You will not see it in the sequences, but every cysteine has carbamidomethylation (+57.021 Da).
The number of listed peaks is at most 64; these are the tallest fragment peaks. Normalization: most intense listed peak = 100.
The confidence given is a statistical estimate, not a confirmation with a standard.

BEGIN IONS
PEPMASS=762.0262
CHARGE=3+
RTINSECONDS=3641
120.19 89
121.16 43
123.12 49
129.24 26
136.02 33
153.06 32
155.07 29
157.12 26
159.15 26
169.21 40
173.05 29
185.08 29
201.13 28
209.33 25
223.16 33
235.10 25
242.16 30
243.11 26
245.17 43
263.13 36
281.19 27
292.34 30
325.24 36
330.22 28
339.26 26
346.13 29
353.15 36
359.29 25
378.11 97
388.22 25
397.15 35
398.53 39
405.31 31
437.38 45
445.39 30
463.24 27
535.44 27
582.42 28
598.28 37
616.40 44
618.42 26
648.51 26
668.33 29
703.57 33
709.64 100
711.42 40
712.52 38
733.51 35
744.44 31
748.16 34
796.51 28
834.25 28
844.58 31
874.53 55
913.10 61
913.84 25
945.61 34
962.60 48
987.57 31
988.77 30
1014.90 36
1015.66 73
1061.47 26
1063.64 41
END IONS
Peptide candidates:
1. FDDIEEAIAM[Oxidation]SAMYVANHLK (prob. 50%)
2. FDDIEEAIAMSAM[Oxidation]YVANHLK (prob. 40%)
Too few site-determining ions to place the modification firmly.
Measured neutral mass: 2283.057 Da
Labelled peaks, assuming the first: 397.15 (y3 +HLK), 582.42 (y5 +AN), 844.58 (y7 +YV), 263.13 (b2 +FD), 378.11 (b3 +D), 242.16 (y2-H2O), 235.10 (a2), 463.24 (a4), 120.19 (immonium F), 136.02 (immonium Y)

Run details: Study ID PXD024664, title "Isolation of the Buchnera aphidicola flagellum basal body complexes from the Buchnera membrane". The sample comes from Buchnera aphidicola str. APS (Acyrthosiphon pisum). Buchnera cells isolated from pea aphids, lysed (lysozyme, EDTA, Triton, DNase), pH 10, 5000g spins, 30,000g pellet in TET buffer; SDS-PAGE bands excised; C18 nanoLC-MS/MS on Orbitrap Fusion, HCD; SEQUEST/Proteome Discoverer. Sample details: strain: APS (symbiont of Acyrthosiphon pisum); material: Buchnera cells isolated from pea aphids; host: Acyrthosiphon pisum line LSR1, 4th instar. enzyme=trypsin. MS instrument: Orbitrap Fusion. MS2 resolution: low (0.5 m/z tolerance).